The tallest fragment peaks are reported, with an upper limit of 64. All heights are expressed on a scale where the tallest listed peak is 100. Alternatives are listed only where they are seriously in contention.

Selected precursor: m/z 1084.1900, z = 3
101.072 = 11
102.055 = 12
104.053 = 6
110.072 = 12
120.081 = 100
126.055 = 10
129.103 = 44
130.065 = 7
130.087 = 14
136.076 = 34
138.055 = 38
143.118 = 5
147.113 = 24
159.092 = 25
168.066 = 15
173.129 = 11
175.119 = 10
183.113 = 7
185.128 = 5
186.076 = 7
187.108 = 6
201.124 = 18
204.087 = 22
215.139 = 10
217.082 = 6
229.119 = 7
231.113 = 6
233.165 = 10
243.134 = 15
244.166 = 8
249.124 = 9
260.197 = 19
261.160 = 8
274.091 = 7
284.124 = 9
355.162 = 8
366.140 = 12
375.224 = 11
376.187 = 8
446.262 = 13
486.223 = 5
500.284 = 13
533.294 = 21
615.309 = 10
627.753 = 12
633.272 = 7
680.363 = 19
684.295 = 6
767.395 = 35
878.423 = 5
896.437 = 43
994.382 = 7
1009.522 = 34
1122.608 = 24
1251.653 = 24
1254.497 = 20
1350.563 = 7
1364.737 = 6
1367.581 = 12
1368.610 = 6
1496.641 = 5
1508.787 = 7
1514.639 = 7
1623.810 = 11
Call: SDTSLEM[+15.9949]TMGNALFLDGSLELLESFSADIK, low, 50%; alternatively SDTSLEMTM[+15.9949]GNALFLDGSLELLESFSADIK, low, 45%
These differ only in where the modification sits.
From protein: Corticosteroid-binding globulin (SERPINA6, P08185)
Species: Homo sapiens
Ions assigned (first sequence): imm(E) = 102.06; imm(M) = 104.05; imm(F) = 120.08; y1-H2O = 129.10; y1-NH3 = 130.09; y1 = 147.11; int(SL-CO) = 173.13; int(SL-H2O) = 183.11; int(AL) = 185.13; int(SL) = 201.12; int(LE-CO) = 215.14; int(DT) = 217.08; int(LD) = 229.12; int(LF-CO) = 233.17; int(LE) = 243.13; y2 = 260.20; int(LF) = 261.16; y3 = 375.22; int(FLD) = 376.19; y4 = 446.26; b5-H2O = 486.22; y5 = 533.29; b6 = 633.27; y6 = 680.36; y7 = 767.40; y8-H2O = 878.42; y8 = 896.44; b9-H2O = 994.38; y9 = 1009.52; y10 = 1122.61; y11 = 1251.65; b12 = 1254.50; b13-NH3 = 1350.56; y12 = 1364.74; b13 = 1367.58; b14-H2O = 1496.64; y14 = 1508.79; b14 = 1514.64; y15 = 1623.81

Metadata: Sample species: Homo sapiens. Protease used: trypsin. Fragment ions were generated by HCD.